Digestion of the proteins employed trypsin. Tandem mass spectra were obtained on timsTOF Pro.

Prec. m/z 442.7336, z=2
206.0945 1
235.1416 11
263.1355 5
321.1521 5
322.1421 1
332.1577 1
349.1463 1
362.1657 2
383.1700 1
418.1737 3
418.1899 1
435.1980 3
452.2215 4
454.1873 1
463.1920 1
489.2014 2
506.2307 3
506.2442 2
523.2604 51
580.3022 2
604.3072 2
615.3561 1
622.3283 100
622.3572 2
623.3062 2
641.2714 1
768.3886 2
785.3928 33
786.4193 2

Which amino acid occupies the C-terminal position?
Arginine (R)

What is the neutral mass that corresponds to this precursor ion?
883.453 Da, obtained as 2 × (m/z − 1.00728).

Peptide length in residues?
Peptide length = 7 residues.

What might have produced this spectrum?
1) VYVANYR (prob. 0.99)

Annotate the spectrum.
622.3283 = y5, 523.2604 = y4, 785.3928 = y6, 235.1416 = a2, 321.1521 = y2-NH3, 263.1355 = b2, 452.2215 = y3, 435.1980 = y3-NH3, 506.2307 = y4-NH3, 349.1463 = int ANY

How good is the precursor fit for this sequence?
Theoretical m/z 442.7349; mass error -2.9 ppm.